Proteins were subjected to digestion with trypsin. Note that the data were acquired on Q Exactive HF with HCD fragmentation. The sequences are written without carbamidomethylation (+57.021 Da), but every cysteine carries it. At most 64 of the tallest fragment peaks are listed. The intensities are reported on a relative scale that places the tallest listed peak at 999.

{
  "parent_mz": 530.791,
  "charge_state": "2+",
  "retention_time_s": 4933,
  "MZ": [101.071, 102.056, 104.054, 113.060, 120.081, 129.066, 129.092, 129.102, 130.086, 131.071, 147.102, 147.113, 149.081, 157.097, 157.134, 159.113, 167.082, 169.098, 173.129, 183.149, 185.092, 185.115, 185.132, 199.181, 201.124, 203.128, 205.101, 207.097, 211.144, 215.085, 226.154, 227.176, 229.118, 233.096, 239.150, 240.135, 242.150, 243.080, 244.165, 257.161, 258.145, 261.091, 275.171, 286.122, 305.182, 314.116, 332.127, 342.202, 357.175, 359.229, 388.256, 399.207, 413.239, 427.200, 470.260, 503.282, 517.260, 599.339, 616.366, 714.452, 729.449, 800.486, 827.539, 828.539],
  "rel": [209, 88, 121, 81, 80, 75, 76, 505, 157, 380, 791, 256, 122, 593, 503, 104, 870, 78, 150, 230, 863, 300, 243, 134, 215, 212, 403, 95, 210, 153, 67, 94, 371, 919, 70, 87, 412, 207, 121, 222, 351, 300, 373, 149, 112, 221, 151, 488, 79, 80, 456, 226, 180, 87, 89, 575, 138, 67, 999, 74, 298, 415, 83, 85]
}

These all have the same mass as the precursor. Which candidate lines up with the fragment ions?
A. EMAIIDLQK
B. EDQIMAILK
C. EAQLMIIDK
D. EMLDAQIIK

A; EMAIIDLQK.

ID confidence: firm
Assigned peaks:
101.071	Q immonium
102.056	a1
104.054	M immonium
129.102	y1-H2O
130.086	y1-NH3
147.113	y1
233.096	a2
243.080	b2-H2O
257.161	y2-H2O
258.145	y2-NH3
261.091	b2
275.171	y2
314.116	b3-H2O
332.127	b3
342.202	int IID
357.175	int DLQ
388.256	y3
413.239	int AIID
427.200	b4-H2O
470.260	int IDLQ
503.282	y4
599.339	y5-NH3
616.366	y5
729.449	y6
800.486	y7